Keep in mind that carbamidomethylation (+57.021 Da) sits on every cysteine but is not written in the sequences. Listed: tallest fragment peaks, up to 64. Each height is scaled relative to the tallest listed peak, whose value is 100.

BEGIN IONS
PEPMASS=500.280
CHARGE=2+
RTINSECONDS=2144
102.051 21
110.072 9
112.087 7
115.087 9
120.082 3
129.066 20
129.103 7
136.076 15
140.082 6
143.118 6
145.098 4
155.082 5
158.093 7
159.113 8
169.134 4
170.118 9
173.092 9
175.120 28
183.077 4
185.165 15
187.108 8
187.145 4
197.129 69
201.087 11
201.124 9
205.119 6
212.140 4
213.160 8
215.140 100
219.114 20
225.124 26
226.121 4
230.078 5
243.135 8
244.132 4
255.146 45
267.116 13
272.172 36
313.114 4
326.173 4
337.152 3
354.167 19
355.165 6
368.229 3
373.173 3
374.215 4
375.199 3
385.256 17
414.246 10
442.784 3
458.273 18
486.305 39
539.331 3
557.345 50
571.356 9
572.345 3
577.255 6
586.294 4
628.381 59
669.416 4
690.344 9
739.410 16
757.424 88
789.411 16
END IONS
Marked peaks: y1 +R at 175.120, y2 +P at 272.172, y3 +L at 385.256, y4 +T at 486.305, y5 +A at 557.345, y6 +A at 628.381, y7 +E at 757.424, b2 +EI at 243.135, y1-NH3 at 158.093, y2-NH3 at 255.146, y3-NH3 at 368.229, y5-H2O at 539.331, y7-H2O at 739.410, b2-H2O at 225.124, b3-H2O at 354.167, a2 at 215.140, internal-AT-CO at 145.098, internal-AT-H2O at 155.082, internal-AT at 173.092, internal-EA-H2O at 183.077, internal-EA at 201.087, internal-AAT-H2O at 226.121, internal-AAT at 244.132, internal-EAAT at 373.173, imm. R-NH3 at 112.087
Shortlist: {"EIEAATLPR": "very strong, 99%"}
Theoretical neutral mass: 998.5397 Da | Intensity explained: 61% | Backbone bonds with an ion: 7 of 8 | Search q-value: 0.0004 | Protein: Lipoprotein (HMPREF9195_02372, A0AA87NN64) | Residues: 178-186 | Residues the ladder does not order: E1-I2

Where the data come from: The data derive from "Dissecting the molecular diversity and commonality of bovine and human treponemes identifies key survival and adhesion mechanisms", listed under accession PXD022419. Sample conditions: organism: Treponema sp. T19; material: cell pellet. Digestion protease: trypsin. The mass spectrometer used for acquisition was Q Exactive.